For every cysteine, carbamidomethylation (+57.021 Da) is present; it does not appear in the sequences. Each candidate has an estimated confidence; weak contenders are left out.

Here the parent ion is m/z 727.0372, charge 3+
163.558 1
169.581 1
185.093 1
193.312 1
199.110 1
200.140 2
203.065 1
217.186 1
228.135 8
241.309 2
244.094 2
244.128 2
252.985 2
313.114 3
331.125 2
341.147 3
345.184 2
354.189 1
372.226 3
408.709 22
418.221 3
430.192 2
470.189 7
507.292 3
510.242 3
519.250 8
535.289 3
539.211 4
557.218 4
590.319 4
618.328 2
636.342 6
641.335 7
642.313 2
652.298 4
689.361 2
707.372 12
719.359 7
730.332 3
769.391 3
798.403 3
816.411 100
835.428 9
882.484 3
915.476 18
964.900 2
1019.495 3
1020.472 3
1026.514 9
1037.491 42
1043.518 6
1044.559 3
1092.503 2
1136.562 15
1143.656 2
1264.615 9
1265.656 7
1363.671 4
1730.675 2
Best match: KGSVYTAQSDVQVPENESIK (confidence 99%)
Chemical formula: C93H151N25O35 | Monoisotopic mass: 2178.0804 Da | From protein: Junctional adhesion molecule A (F11r, O88792) | Position in protein: 27-46 | Species: Mus musculus | Precursor neutral mass: 2178.090 Da
Fragment matches: 816.411 is y7 | 1037.491 is b10 | 408.709 is y7(2+) | 915.476 is y8 | 1136.562 is b11 | 707.372 is b7 | 1264.615 is b12 | 1026.514 is y9-NH3 | 835.428 is b8 | 228.135 is internal-VQ | 519.250 is b10(2+) | 470.189 is internal-PENE | 719.359 is y6 | 636.342 is b6 | 1043.518 is y9 | 1363.671 is b13 | 590.319 is y5 | 557.218 is internal-PENES | 535.289 is b5 | 341.147 is internal-PEN | 418.221 is b8(2+) | 372.226 is b4 | 1019.495 is b10-H2O | 510.242 is b10-H2O(2+) | 313.114 is internal-QSD-H2O | 798.403 is y7-H2O | 1020.472 is b10-NH3 | 507.292 is a5 | 200.140 is internal-VQ-CO | 689.361 is b7-H2O | 618.328 is b6-H2O | 331.125 is internal-QSD | 244.094 is internal-EN | 345.184 is b7-H2O(2+) | 244.128 is internal-GSV | 430.192 is internal-QSDV | 354.189 is b7(2+) | 203.065 is internal-SD

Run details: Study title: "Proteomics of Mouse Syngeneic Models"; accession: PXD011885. Sample: Mus musculus. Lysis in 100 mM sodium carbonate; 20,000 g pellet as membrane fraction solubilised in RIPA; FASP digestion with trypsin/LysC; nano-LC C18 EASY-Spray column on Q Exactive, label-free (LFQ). Sample conditions: strain: RENCA; tumor type: renal cancer; extract: membrane-enriched fraction. Protein cleavage by trypsin. The peptide ions were fragmented by HCD; the mass spectrometer was Q Exactive.